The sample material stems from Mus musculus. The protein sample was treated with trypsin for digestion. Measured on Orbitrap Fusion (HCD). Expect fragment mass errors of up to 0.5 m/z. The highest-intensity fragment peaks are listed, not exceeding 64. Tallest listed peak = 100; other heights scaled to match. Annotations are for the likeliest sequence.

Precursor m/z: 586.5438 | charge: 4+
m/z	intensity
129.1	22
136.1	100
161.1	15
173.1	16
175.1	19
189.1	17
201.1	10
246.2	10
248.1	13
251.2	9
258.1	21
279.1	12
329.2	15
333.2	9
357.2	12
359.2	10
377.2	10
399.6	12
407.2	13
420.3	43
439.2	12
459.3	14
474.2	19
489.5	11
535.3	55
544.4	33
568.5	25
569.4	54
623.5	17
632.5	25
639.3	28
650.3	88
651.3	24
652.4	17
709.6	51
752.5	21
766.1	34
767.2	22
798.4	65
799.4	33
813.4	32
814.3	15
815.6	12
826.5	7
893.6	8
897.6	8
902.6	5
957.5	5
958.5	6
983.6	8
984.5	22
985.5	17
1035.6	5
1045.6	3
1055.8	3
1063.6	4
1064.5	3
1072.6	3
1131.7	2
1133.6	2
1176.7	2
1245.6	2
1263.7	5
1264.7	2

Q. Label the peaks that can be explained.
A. 136.1 = imm. Y, 650.3 = y_6, 535.3 = y_5, 569.4 = y_16(3+), 709.6 = b_14(2+), 420.3 = y_4, 766.1 = b_15(2+), 813.4 = y_7, 639.3 = b_6, 632.5 = b_12(2+), 651.3 = y_6+i, 175.1 = y_1, 623.5 = b_12-H2O(2+), 189.1 = b_2, 161.1 = a_2, 814.3 = y_7+i, 407.2 = y_7(2+), 439.2 = b_4, 246.2 = y_2, 333.2 = y_3, 983.6 = y_9, 1035.6 = a_10, 1263.7 = b_12, 1063.6 = b_10, 1064.5 = b_10+i, 1045.6 = b_10-H2O, 1264.7 = b_12+i, 1176.7 = b_11, 1245.6 = b_12-H2O

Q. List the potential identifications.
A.
#1 STLHEAPKAQLSPGLYDDSSAR - 0.99

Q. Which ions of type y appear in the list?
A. y1, y2, y3, y4, y5, y6, y7, y9 and y16.